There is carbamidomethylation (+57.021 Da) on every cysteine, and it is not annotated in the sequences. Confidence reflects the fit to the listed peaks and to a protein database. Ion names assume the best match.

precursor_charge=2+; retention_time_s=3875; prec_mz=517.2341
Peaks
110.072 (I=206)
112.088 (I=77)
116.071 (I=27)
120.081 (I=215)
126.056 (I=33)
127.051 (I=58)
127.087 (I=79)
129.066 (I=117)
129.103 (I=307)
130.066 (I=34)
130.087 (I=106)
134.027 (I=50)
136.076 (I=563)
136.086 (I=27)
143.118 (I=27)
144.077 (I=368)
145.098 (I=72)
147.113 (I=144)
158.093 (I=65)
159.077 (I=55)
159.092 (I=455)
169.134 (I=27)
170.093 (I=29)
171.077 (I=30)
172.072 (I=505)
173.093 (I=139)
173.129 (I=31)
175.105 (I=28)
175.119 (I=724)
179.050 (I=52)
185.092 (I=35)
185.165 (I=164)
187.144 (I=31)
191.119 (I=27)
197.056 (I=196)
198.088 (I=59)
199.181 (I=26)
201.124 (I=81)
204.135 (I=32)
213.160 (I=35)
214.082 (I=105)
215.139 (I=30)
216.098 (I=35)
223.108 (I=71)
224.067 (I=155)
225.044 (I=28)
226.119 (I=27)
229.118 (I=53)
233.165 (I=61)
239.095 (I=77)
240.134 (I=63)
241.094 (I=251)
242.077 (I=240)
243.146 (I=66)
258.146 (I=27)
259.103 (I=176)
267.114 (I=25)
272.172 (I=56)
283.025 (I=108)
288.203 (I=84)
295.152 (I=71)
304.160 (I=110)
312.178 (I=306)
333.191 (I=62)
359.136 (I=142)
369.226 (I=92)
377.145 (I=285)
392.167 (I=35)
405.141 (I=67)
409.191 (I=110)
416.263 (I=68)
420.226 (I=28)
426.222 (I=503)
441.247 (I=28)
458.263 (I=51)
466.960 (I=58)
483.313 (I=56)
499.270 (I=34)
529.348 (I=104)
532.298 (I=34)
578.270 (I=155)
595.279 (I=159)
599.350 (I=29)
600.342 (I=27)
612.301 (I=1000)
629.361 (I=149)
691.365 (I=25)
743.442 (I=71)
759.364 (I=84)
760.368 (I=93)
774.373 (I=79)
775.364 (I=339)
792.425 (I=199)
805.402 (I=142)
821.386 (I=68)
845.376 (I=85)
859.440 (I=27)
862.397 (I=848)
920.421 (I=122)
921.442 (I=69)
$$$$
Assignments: imm. H (110.072) | imm. R-17 (112.088) | imm. Y (136.076) | a1 (144.077) | y1-17 (158.093) | imm. W (159.092) | b1 (172.072) | y1 (175.119) | b2-18 (241.094) | b2-17 (242.077) | b2 (259.103) | y2-17 (295.152) | y2 (312.178) | b3-17 (405.141) | y3-17 (409.191) | y3 (426.222) | y4-17 (595.279) | y4 (612.301) | y5 (775.364) | y6-17 (845.376) | y6 (862.397)
Hits: {"[+43.0058]-QSYWNHR": 0.99}
Modifications: carbamylation on the N-terminus
Chemical formula: C45H60N16O13
Mass error: +1.0 ppm
Explained intensity: 54%
Cleavages seen: 6 of 6
Protein match: Chromodomain-helicase-DNA-binding protein 4 (CHD4, Q14839)
Position in protein: 669-675
Taxon: Homo sapiens
Neutral mass: 1032.454 Da
Stretches of unproven order: none

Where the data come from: The biological source of the sample is Homo sapiens. Experimental condition: strain: HEK293T; material: cells; method: Q Exactive, data-dependent MS/MS. Proteins were proteolysed with trypsin. Ions fragmented via HCD.